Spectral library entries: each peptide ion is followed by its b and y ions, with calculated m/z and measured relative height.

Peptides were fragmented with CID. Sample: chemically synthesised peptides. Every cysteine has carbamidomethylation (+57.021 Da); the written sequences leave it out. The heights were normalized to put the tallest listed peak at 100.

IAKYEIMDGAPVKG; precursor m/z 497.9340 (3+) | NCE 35
[152.105, 0.31%][y3++] [157.115, 2.78%][b3++] [185.128, 6.82%][b2] [200.631, 15.08%][y4++]
[204.134, 7.29%][y2] [236.150, 1.70%][y5++] [264.661, 0.93%][y6++] [303.168, 3.07%][b5++]
[303.203, 3.07%][y3] [313.223, 5.75%][b3] [322.174, 10.63%][y7++] [359.710, 19.38%][b6++]
[387.694, 36.84%][y8++] [400.255, 100.00%][y4] [425.231, 43.14%][b7++] [444.236, 7.79%][y9++]
[471.293, 14.34%][y5] [476.287, 11.19%][b4] [482.744, 59.23%][b8++] [508.758, 2.07%][y10++]
[511.255, 8.94%][b9++] [528.314, 54.64%][y6] [546.773, 19.27%][b10++] [590.289, 4.93%][y11++]
[595.300, 1.58%][b11++] [605.329, 16.46%][b5] [643.341, 80.32%][y7] [654.337, 59.33%][y12++]
[689.855, 40.75%][y13++] [708.881, 3.45%][b13++] [718.413, 50.29%][b6] [774.381, 15.56%][y8]
[849.454, 17.14%][b7] [887.466, 0.63%][y9] [964.481, 6.21%][b8] [1021.502, 2.05%][b9]
[1092.539, 3.06%][b10] [1179.571, 0.28%][y11] [1288.661, 0.07%][b12]

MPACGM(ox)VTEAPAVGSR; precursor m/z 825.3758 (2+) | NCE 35
[262.151, 1.04%][y2] [300.138, 7.37%][b3] [319.172, 18.64%][y3] [418.241, 7.45%][y4]
[444.233, 0.21%][y9++] [460.168, 7.21%][b4] [489.278, 3.88%][y5] [517.190, 2.64%][b5]
[567.285, 0.98%][y11++] [586.331, 100.00%][y6] [595.795, 0.71%][y12++] [657.368, 64.65%][y7]
[664.225, 9.14%][b6] [675.811, 7.97%][y13++] [711.329, 8.47%][y14++] [759.856, 73.73%][y15++]
[763.294, 25.24%][b7] [786.410, 32.50%][y8] [864.341, 6.22%][b8] [887.458, 79.88%][y9]
[986.527, 36.35%][y10] [993.384, 18.96%][b9] [1064.421, 29.98%][b10] [1133.562, 9.72%][y11]
[1161.474, 1.01%][b11] [1190.583, 33.45%][y12] [1232.511, 4.02%][b12] [1331.579, 15.50%][b13]
[1350.614, 16.85%][y13] [1388.601, 1.79%][b14] [1421.651, 10.40%][y14] [1475.633, 2.08%][b15]
[1518.704, 1.15%][y15]

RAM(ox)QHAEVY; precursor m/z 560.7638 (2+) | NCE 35
[182.081, 9.27%][y1] [228.146, 1.05%][b2] [252.123, 0.50%][b4++] [281.150, 6.11%][y2]
[320.653, 3.30%][b5++] [356.171, 3.70%][b6++] [375.181, 0.79%][b3] [410.192, 1.64%][y3]
[420.693, 44.46%][b7++] [447.195, 3.81%][y7++] [470.227, 100.00%][b8++] [481.229, 4.53%][y4]
[482.713, 7.98%][y8++] [503.239, 7.43%][b4] [618.288, 1.37%][y5] [640.298, 3.27%][b5]
[711.336, 4.73%][b6] [746.347, 0.88%][y6] [840.378, 8.70%][b7] [893.382, 1.12%][y7]
[939.447, 9.11%][b8] [964.419, 0.65%][y8]

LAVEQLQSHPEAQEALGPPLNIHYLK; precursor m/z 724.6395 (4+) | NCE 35
[212.134, 0.03%][y3++] [225.139, 0.31%][y5+++] [260.197, 0.68%][y2] [263.154, 0.03%][y6+++]
[280.663, 0.32%][y4++] [284.197, 2.62%][b3] [300.848, 0.27%][y7+++] [333.199, 0.08%][y8+++]
[337.205, 0.34%][y5++] [365.550, 0.44%][y9+++] [384.557, 0.06%][y10+++] [394.227, 0.24%][y6++]
[413.239, 2.50%][b4] [422.252, 0.38%][y11+++] [423.260, 3.02%][y3] [450.769, 0.10%][y7++]
[488.945, 0.16%][y13+++] [499.295, 1.57%][y8++] [503.769, 0.49%][b9++] [541.298, 4.09%][b5]
[547.821, 31.88%][y9++] [552.296, 0.50%][b10++] [555.310, 0.80%][y15+++] [560.319, 3.22%][y4]
[576.332, 29.69%][y10++] [598.325, 0.89%][y16+++] [630.676, 3.38%][y17+++] [632.874, 7.23%][y11++]
[652.336, 2.84%][b12++] [654.382, 5.38%][b6] [668.393, 5.01%][y12++] [673.403, 1.69%][y5]
[676.362, 4.83%][y18+++] [705.372, 9.63%][y19+++] [716.365, 11.53%][b13++] [732.914, 1.34%][y13++]
[780.886, 16.04%][b14++] [782.441, 6.35%][b7] [787.446, 4.95%][y6] [816.405, 22.12%][b15++]
[828.440, 27.76%][y22+++] [832.462, 1.68%][y15++] [869.473, 1.20%][b8] [871.454, 57.86%][y23+++]
[879.454, 1.44%][b24+++] [896.983, 0.34%][y16++] [900.530, 1.47%][y7] [904.477, 100.00%][y24+++]
[928.156, 19.24%][y25+++] [945.510, 6.18%][y17++] [997.583, 9.63%][y8] [998.510, 6.14%][b19++]
[1006.532, 2.44%][b9] [1014.039, 0.44%][y18++] [1055.052, 0.09%][b20++] [1057.555, 2.19%][y19++]
[1094.636, 17.70%][y9] [1103.584, 0.59%][b10] [1112.074, 0.60%][b21++] [1121.584, 1.02%][y20++]
[1151.657, 12.67%][y10] [1168.616, 0.29%][b22++] [1178.126, 0.78%][y21++] [1232.627, 0.61%][b11]
[1242.156, 0.07%][y22++] [1264.741, 1.66%][y11] [1303.664, 0.75%][b12] [1306.677, 0.07%][y23++]
[1318.677, 0.35%][b24++] [1335.778, 0.38%][y12] [1356.211, 0.07%][y24++] [1391.730, 0.12%][y25++]
[1431.723, 0.24%][b13] [1464.821, 0.25%][y13] [1560.765, 0.70%][b14] [1631.802, 0.06%][b15]
[1801.908, 0.05%][b17]